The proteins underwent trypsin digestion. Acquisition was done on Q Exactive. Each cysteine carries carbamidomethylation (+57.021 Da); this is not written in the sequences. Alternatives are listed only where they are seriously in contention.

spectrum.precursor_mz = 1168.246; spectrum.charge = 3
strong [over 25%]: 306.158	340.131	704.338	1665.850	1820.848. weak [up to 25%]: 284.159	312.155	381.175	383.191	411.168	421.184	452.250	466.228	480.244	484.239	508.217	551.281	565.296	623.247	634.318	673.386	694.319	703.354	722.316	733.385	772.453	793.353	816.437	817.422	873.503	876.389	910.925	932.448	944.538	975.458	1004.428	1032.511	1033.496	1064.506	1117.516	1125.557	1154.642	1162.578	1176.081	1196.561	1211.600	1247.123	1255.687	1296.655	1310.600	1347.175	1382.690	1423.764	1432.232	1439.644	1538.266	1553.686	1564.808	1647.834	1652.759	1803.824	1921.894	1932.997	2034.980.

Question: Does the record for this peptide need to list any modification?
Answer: Yes, list deamidation on N31.

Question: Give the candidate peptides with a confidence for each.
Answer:
1. QMPAPDVATVAATSKLTPAVNENYTDIPVSN[+0.9840]MR: 99%

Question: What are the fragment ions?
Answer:
ion	m/z
PVS internal	284.16
y2	306.16
PDV internal	312.16
b3-NH3	340.13
PAPD internal	381.18
APDV internal	383.19
b4-NH3	411.17
y3	421.18
PAPDV internal	480.24
PDVAT internal	484.24
y4	508.22
PAPDVA internal	551.28
b6-NH3	623.25
y6	704.34
b7-NH3	722.32
b8-NH3	793.35
y7	817.42
y16(2+)	910.93
y8	932.45
y9	1033.50
b11-NH3	1064.51
y20(2+)	1125.56
precursor-NH3(3+)	1162.58
y21(2+)	1176.08
y10	1196.56
y22(2+)	1211.60
y23(2+)	1247.12
y24(2+)	1296.66
y11	1310.60
y25(2+)	1347.18
y26(2+)	1382.69
y27(2+)	1432.23
y12	1439.64
y29(2+)	1538.27
y13	1553.69
b16-NH3	1564.81
y14	1652.76
b17-NH3	1665.85
y16-NH3	1803.82
y16	1820.85
y17	1921.89
b20-NH3	1933.00
y18	2034.98

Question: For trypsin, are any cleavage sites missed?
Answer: n = 1; after K15.

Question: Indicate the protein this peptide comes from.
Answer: dihydrolipoyllysine-residue acetyltransferase (ECC02_005820, A0A7J6Y4U5, Trypanosoma cruzi), residues 214 to 246; it is shared, with other genes numbering 1.

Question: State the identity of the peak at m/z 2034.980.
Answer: The ion observed at m/z 2034.980 is y18. It represents the last 18 residues (LTPAVNENYTDIPVSNMR), charge 1+.

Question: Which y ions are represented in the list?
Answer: y2, y3, y4, y6, y7, y8, y9, y10, y11, y12, y13, y14, y16, y17, y18, y20, y21, y22, y23, y24, y25, y26, y27 and y29.